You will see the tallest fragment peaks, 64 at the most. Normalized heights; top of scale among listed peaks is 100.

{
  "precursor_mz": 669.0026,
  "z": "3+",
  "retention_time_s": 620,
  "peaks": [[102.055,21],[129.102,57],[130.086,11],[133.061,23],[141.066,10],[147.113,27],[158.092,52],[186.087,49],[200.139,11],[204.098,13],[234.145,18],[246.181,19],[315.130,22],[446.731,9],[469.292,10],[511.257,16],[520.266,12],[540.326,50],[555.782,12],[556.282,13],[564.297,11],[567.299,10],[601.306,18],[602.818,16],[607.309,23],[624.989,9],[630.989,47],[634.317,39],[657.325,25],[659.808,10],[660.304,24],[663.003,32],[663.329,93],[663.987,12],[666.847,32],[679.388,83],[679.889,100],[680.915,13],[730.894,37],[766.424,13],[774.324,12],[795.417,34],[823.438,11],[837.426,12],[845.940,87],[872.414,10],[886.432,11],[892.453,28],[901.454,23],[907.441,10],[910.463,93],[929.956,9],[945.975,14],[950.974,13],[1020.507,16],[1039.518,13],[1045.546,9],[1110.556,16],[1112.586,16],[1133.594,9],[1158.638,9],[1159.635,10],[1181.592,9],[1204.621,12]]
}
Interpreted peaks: 147.113 is y1 +K, 234.145 is y2 +S, 892.453 is y8, 446.731 is y8++, 1020.507 is y9 +Q, 1133.594 is y10 +L, 567.299 is y10++, 1204.621 is y11 +A, 602.818 is y11++, 666.847 is y12++ +Q, 730.894 is y13++ +K, 795.417 is y14++ +E, 845.940 is y15++ +T, 564.297 is y15+++, 910.463 is y16++ +E, 607.309 is y16+++, 945.975 is y17++ +A, 630.989 is y17+++, 186.087 is b2 +NA, 315.130 is b3 +E, 872.414 is b8, 886.432 is b16++, 929.956 is b17++ +S, 129.102 is y1-H2O, 130.086 is y1-NH3, 837.426 is y15-NH3++, 901.454 is y16-H2O++, 158.092 is a2, 663.003 is parent-H2O+++, 663.329 is parent-NH3+++, 102.055 is immonium E
Putative peptide: NAETEKQALQSERNATSK (very high)
Chemical formula: C80H137N27O33
Calculated mass: 2003.9872 Da
Mass error: -0.6 ppm
Share of listed intensity explained: 58%
Protein's organism: Akkermansia muciniphila
Neutral mass: 2003.986 Da
Order not fixed by the main ion series: S11-T16

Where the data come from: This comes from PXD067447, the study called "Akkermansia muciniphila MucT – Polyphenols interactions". The sample is from Akkermansia muciniphila ATCC BAA-835. Cell pellets lysed by sonication in Tris buffer, proteins reduced, alkylated and trypsin digested; peptides analysed by nanoLC-MS/MS on an nLC1000 with an Orbitrap Exploris 480. Sample details: strain: MucT (ATCC BAA-835); material: cells; medium: basal medium; treatment: vehicle control; time: 12 h. Digestion: trypsin. Fragmentation was carried out by HCD, with Orbitrap Exploris 480 as the instrument.